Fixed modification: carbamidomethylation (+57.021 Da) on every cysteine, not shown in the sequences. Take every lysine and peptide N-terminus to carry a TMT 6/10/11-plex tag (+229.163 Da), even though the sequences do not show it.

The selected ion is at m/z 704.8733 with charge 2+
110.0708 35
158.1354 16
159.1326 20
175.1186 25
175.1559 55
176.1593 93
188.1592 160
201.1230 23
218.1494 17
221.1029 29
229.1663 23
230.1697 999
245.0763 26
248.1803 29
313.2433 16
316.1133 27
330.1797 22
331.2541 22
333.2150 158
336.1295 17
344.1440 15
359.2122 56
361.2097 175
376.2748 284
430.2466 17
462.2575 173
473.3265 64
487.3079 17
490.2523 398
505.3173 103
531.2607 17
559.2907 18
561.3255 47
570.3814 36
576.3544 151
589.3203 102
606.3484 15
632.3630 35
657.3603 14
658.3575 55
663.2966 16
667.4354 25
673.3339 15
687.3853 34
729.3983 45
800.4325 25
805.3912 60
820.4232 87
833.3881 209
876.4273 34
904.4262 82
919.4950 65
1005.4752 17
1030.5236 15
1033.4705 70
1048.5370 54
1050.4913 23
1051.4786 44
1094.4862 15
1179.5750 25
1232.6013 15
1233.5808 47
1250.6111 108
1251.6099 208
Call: MEVDEAEK [99%]
Theoretical neutral mass: 1407.7321 Da | Precursor error: -0.1 ppm | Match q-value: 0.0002 | From protein: 26S proteasome non-ATPase regulatory subunit 1 (PSMD1, Q99460) | Protein positions: 854-861 | Organism: Homo sapiens | Order not fixed by the main ion series: D4-E5
Peak assignments: 230.1697 [intact tag], 490.2523 [b2+], 376.2748 [y1+], 833.3881 [b5+], 361.2097 [b1+], 462.2575 [a2+], 333.2150 [a1+], 576.3544 [y3+], 505.3173 [y2+], 589.3203 [b3+], 820.4232 [y5+], 904.4262 [b6+], 1033.4705 [b7+], 919.4950 [y6+], 805.3912 [a5+], 1048.5370 [y7+], 561.3255 [a3+], 687.3853 [y4-H2O+], 876.4273 [a6+], 316.1133 [int DEA], 245.0763 [int DE], 1005.4752 [a7+], 487.3079 [y2-H2O+], 1030.5236 [y7-H2O+], 344.1440 [int EVD]
Apparently also in the isolation window: EVAEAATGEDASSPPPK, 3+, precursor 705.37. Ions: 473.3265 [y2+], 570.3814 [y3+], 658.3575 [b4+], 667.4354 [y4+], 729.3983 [b5+], 800.4325 [b6+]

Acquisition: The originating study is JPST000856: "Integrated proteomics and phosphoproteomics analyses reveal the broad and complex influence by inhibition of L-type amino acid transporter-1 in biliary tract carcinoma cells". The biological material was derived from Homo sapiens. Sample details: strain: KKU-100; material: biliary tract cancer cells; extract: whole proteome. Digested with trypsin. MS instrument: Q Exactive.